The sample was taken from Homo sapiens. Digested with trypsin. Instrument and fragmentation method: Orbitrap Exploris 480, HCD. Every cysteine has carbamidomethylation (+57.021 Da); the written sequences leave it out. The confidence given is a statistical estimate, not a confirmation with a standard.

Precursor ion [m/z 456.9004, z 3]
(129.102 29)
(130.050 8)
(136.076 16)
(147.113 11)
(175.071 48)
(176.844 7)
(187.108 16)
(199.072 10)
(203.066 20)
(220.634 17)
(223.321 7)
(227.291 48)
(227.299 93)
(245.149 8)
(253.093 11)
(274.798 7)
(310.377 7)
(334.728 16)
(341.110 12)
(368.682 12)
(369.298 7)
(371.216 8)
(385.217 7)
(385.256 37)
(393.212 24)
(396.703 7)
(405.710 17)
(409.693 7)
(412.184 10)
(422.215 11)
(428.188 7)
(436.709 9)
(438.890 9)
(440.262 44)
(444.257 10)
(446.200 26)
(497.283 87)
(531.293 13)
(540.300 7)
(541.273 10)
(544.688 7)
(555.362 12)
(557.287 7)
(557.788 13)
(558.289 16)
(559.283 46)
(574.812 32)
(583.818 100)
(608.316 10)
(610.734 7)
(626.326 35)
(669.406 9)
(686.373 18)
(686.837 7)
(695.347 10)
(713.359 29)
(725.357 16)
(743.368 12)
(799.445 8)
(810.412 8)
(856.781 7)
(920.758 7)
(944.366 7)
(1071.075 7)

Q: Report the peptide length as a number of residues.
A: Peptide length = 13 residues.

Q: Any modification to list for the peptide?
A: Nope.

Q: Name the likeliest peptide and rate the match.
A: DSSRLPSEGPRPA (prob. 99%)

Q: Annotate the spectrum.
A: 583.82 is y11++; 497.28 is y5; 175.07 is a2; 559.28 is b5; 440.26 is y4; 626.33 is y6; 574.81 is y11-H2O++; 713.36 is y7; 446.20 is b4; 203.07 is b2; 220.63 is y4++; 405.71 is y8++; 725.36 is b7-H2O; 187.11 is y2; 531.29 is y10-H2O++; 743.37 is b7; 608.32 is y6-H2O; 695.35 is y7-H2O; 541.27 is b5-H2O; 444.26 is internal SSRL; 436.71 is b8++; 810.41 is y8; 396.70 is y8-H2O++; 540.30 is y10++; 428.19 is b4-H2O

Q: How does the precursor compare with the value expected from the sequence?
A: A theoretical m/z of 456.9004 puts the error at 0.0 ppm.

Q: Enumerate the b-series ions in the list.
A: b2, b4, b5, b7 and b8.

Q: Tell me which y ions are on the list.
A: y2, y4, y5, y6, y7, y8, y10 and y11.